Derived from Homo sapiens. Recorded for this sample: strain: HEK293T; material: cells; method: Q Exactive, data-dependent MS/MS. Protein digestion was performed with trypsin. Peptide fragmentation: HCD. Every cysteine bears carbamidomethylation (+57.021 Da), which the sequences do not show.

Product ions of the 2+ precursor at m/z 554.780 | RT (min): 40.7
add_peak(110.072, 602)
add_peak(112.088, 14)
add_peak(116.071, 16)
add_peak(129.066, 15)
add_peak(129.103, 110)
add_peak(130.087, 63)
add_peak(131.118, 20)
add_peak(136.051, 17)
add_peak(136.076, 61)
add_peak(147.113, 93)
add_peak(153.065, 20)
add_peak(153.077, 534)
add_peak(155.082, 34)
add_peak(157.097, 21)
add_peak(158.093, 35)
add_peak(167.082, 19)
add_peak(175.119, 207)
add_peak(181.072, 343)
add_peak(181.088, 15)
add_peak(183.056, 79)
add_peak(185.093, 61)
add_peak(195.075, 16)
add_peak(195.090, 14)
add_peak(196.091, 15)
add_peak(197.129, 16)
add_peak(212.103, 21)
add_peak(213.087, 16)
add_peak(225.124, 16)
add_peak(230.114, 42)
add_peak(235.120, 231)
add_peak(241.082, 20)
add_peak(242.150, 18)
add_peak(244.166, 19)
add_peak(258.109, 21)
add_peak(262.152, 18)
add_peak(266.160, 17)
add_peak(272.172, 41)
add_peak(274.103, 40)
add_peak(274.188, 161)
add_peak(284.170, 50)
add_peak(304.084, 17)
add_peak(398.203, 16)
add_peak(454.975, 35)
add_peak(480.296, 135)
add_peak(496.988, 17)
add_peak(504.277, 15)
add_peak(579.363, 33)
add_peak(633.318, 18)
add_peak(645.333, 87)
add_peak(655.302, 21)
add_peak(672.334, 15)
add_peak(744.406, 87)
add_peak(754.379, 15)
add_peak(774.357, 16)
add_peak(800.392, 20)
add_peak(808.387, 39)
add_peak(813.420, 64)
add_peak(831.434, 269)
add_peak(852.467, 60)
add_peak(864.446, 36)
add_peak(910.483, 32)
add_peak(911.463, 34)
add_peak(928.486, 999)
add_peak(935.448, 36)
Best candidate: [Carbamyl]-HPSVNQEVR (prob. 99%)
Elemental formula: C45H73N17O16
Theoretical neutral mass: 1107.5421 Da
Source protein: Metal transporter CNNM3 (CNNM3, Q8NE01)
Protein's organism: Homo sapiens
Neutral mass: 1107.545 Da
Order taken from the database: N5-E7
Assigned peaks: 175.12 y1 +R, 274.19 y2 +V, 645.33 y5 +NQE, 744.41 y6 +V, 831.43 y7 +S, 928.49 y8 +P, 181.07 b1 +[Carbamyl]-H, 158.09 y1-NH3, 813.42 y7-H2O, 910.48 y8-H2O, 911.46 y8-NH3, 153.08 a1, 157.10 int. PS-CO, 167.08 int. PS-H2O, 185.09 int. PS, 230.11 int. QE-CO, 258.11 int. QE, 398.20 int. PSVN, 655.30 int. PSVNQE, 110.07 H immonium, 112.09 R-NH3 immonium